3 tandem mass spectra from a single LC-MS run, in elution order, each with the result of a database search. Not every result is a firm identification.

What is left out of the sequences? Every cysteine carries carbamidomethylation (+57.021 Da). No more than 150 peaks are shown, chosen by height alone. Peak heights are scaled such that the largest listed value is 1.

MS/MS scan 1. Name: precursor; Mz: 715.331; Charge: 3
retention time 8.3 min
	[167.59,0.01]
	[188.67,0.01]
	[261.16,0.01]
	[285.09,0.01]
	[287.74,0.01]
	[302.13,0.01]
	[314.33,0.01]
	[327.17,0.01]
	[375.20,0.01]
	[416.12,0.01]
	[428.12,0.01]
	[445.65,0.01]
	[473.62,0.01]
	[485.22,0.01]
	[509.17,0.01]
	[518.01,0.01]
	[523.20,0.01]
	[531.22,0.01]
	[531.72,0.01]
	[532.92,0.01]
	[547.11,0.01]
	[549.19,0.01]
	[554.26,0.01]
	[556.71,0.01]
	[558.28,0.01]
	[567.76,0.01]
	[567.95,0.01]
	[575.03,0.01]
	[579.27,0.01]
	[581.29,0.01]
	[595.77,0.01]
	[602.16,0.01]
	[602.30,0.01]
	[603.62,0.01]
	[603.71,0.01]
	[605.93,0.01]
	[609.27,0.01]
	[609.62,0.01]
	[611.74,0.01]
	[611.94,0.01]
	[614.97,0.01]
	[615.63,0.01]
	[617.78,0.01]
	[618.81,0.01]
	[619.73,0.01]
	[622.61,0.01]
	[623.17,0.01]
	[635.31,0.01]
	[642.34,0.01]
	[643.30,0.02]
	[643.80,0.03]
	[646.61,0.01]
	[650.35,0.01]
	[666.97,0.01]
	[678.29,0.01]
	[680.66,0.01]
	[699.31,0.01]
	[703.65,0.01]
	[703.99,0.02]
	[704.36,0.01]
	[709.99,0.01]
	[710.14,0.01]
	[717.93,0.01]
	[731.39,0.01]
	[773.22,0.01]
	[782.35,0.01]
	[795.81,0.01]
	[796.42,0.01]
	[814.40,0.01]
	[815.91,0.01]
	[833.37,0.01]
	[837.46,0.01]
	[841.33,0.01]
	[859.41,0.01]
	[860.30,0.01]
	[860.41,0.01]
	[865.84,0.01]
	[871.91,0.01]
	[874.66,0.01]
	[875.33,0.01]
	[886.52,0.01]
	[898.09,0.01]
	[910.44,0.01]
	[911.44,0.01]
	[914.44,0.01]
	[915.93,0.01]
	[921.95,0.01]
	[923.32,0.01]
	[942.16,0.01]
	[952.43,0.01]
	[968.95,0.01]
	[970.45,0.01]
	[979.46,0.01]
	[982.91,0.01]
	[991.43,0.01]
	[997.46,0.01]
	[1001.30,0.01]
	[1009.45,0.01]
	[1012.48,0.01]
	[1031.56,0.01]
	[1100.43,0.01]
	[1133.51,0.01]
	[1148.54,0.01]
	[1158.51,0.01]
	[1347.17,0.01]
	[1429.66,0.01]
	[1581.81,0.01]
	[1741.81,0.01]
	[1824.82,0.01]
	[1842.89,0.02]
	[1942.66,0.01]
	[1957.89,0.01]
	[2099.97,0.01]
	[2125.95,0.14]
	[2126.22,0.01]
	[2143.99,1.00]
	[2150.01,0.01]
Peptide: WDTNKVDHHTDKYENNK
Match confidence: possible
Observed mass: 2142.971 Da
Identified fragments: 261.16: y2 +NK, 375.20: y3 +N, 910.44: y7, 1148.54: y9 +HT, 643.30: y10 2+ +H, 814.40: y13 2+ +KVD, 1741.81: y14 +N, 1842.89: y15 +T, 921.95: y15 2+, 1957.89: y16 +D, 979.46: y16 2+, 859.41: b7, 1133.51: b9 +HH, 617.78: b10 2+ +T, 970.45: y16-H2O 2+, 609.27: b10-NH3 2+, 2143.99: prec, 860.41: b7 13C, 911.44: y7 13C

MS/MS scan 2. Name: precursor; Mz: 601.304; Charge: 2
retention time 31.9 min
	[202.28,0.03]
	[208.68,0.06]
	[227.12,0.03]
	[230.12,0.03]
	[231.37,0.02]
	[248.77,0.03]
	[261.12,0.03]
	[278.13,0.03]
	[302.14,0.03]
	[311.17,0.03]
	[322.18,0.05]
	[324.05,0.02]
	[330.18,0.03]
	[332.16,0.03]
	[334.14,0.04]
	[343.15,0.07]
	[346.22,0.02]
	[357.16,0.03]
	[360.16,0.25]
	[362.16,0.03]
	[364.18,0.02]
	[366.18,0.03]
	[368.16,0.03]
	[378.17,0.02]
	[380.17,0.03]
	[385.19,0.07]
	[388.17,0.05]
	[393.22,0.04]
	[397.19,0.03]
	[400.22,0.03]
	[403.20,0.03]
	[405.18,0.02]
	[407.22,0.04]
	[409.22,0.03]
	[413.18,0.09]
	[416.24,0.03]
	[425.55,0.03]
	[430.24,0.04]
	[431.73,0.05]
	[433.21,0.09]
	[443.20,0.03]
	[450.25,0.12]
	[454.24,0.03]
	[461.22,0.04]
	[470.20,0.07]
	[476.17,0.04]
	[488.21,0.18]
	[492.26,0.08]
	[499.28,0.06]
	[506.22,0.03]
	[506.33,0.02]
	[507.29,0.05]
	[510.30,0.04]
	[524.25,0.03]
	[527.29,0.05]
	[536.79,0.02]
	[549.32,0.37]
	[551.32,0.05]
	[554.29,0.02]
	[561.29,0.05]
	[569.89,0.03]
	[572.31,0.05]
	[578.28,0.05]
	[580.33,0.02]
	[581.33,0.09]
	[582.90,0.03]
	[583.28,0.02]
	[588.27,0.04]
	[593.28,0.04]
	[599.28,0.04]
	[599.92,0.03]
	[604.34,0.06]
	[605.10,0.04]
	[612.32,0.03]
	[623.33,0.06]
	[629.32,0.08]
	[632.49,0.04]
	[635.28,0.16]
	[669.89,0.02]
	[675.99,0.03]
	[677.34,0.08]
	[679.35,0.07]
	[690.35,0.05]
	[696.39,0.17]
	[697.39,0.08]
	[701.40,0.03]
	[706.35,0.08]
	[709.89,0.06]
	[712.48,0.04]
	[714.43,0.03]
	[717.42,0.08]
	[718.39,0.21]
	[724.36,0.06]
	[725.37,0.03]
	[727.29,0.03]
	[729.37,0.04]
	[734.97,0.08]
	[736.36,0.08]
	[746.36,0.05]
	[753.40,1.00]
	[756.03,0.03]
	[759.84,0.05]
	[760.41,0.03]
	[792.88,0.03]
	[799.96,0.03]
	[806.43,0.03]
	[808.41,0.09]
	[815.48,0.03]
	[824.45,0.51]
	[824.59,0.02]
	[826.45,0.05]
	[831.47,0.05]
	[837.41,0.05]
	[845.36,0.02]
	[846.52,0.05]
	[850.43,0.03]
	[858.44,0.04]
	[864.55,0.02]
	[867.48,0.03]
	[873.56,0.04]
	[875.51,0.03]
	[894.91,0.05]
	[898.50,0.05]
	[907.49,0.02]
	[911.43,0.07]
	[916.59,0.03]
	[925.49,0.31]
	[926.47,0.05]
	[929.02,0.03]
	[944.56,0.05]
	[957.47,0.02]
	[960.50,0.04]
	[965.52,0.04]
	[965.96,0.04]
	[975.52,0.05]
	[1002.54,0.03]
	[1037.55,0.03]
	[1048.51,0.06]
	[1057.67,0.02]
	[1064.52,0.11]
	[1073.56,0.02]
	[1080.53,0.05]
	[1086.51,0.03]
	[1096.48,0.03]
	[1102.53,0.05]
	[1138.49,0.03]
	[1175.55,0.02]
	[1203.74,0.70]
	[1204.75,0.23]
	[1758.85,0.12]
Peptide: EFTAGFVQFR
Match confidence: confident
Modified residues: none | Explained intensity: 34% | Cleavages seen: 7 of 9 | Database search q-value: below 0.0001 | Source protein: Intelectin-1 (ITLN1, Q8WWA0) | Position in protein: 230-239 | Taxon: Homo sapiens | Observed mass: 1200.593 Da
Identified fragments: 450.25: y3 +QFR, 549.32: y4 +V, 696.39: y5 +F, 753.40: y6 +G, 824.45: y7 +A, 925.49: y8 +T, 536.79: y9 2+ +F, 378.17: b3 +EFT, 506.22: b5 +AG, 433.21: y3-NH3, 679.35: y5-NH3, 907.49: y8-H2O, 454.24: y8-H2O 2+, 360.16: b3-H2O, 488.21: b5-H2O, 635.28: b6-H2O, 697.39: y5 13C

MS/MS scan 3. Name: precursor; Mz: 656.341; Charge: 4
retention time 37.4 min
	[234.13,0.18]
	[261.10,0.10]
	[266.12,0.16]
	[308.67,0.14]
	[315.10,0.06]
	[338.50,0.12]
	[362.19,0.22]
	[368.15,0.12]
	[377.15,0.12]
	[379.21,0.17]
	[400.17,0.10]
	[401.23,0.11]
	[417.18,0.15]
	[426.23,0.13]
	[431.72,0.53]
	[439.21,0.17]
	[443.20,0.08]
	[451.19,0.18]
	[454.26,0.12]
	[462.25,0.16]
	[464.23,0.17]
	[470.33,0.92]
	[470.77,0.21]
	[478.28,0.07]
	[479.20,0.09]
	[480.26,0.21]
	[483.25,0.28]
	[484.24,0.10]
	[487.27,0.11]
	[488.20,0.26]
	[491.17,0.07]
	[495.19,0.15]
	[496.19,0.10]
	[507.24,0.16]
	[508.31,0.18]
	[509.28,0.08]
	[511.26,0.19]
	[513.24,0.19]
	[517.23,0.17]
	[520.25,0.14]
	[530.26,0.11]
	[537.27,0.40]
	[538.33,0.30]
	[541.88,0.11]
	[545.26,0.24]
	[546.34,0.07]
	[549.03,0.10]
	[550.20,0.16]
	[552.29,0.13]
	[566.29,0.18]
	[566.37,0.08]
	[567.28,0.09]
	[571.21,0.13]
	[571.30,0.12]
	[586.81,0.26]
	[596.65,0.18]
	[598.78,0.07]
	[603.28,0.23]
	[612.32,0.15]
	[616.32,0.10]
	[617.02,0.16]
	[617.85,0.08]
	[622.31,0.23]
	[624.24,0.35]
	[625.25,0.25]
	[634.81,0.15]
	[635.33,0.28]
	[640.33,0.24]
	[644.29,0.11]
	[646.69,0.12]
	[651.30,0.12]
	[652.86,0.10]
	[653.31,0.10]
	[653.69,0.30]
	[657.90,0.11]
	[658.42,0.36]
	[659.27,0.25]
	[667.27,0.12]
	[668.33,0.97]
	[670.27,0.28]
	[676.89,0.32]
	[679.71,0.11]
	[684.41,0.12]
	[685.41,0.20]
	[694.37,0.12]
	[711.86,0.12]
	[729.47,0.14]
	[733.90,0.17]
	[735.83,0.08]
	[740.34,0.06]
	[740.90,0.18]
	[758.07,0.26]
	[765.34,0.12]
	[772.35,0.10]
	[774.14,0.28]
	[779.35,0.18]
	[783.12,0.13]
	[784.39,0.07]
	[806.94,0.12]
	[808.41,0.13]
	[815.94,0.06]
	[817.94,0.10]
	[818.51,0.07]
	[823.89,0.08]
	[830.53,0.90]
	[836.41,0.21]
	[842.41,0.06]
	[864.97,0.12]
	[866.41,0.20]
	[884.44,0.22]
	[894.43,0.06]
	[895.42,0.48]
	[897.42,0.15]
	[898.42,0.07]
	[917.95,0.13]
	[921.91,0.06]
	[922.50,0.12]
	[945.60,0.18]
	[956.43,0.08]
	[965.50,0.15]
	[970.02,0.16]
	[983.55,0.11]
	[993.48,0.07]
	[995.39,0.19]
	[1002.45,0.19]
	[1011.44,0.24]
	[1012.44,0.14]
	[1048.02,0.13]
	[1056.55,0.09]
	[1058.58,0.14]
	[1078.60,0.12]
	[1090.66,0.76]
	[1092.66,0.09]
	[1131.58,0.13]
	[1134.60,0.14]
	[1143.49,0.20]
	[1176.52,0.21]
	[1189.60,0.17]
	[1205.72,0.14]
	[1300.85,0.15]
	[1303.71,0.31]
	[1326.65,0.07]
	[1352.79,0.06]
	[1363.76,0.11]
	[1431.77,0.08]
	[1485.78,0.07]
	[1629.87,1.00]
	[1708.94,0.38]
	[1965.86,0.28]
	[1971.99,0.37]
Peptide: TLHQGMPEVYNFDFITMKPILK
Match confidence: confident
Modified residues: none | Explained intensity: 27% | Cleavages seen: 12 of 21 | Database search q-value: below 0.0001 | Source protein: Phospholipase B-like 1 (PLBD1, Q6P4A8) | Position in protein: 528-549 | Taxon: Homo sapiens | Observed mass: 2621.335 Da
Identified fragments: 470.33: y4, 729.47: y6 +MK, 830.53: y7 +T, 1090.66: y9 +FI, 1205.72: y10 +D, 676.89: y11 2+ +F, 733.90: y12 2+ +N, 1629.87: y13 +Y, 864.97: y14 2+ +V, 480.26: b4, 537.27: b5 +G, 668.33: b6 +M, 894.43: b8 +PE, 993.48: b9 +V, 806.94: y13-NH3 2+, 462.25: b4-H2O, 520.25: b5-NH3, 651.30: b6-NH3, 509.28: a5, 866.41: a8, 377.15: NFD internal, 379.21: LHQ internal, 603.28: PEVYN internal

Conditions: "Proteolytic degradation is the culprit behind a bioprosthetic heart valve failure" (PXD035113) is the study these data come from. Organism(s): Homo sapiens. The study asks which factors drive structural valve deterioration of bioprosthetic heart valves fixed with ethylene glycol diglycidyl ether (EGDE) instead of glutaraldehyde. Proteomes of EGDE-treated bioprosthetic valves explanted because of structural valve deterioration were compared with native aortic valves excised for calcific aortic valve disease. Leaflet tissue homogenised in T-PER with protease inhibitors, acetone precipitation, urea, DTT/iodoacetamide, trypsin digestion, C18 ZipTip desalting; nanoUHPLC C18 (Bruker Fifteen column), timsTOF Pro DDA-PASEF, positive mode. Digestion protease: trypsin.